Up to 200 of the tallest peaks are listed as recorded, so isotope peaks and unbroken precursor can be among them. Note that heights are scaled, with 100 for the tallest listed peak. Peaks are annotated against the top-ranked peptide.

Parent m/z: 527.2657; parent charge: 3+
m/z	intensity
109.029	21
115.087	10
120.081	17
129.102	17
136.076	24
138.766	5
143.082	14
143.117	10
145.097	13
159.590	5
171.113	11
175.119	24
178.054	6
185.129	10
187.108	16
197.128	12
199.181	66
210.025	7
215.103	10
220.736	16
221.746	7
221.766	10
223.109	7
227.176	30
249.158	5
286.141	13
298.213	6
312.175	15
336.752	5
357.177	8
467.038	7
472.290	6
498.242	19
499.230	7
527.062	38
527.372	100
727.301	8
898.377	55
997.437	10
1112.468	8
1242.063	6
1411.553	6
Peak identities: 175.12 is y1 +R, 312.18 is y2 +H, 498.24 is y4 +GE, 727.30 is y6 +ND, 898.38 is y8 +GN, 997.44 is y9 +V, 499.23 is y9 2+, 1112.47 is y10 +D, 227.18 is b2 +IL, 298.21 is b3 +A, 199.18 is a2, 115.09 is int AA-CO, 143.08 is int AA, 143.12 is int AV-CO, 171.11 is int AV, 185.13 is int LA, 187.11 is int VD-CO, 215.10 is int VD, 286.14 is int AVD, 357.18 is int AAVD
Top candidate: ILAAVDVGNNDGEHR, tentative; IIAAVDVGNNDGEHR, tentative
Neutral mass: 1578.775 Da

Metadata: The proteins underwent trypsin digestion. Analysis was carried out on Orbitrap Fusion. Peaks come from MaxQuant's processed lists, in which most multiply charged fragments are given as 1+.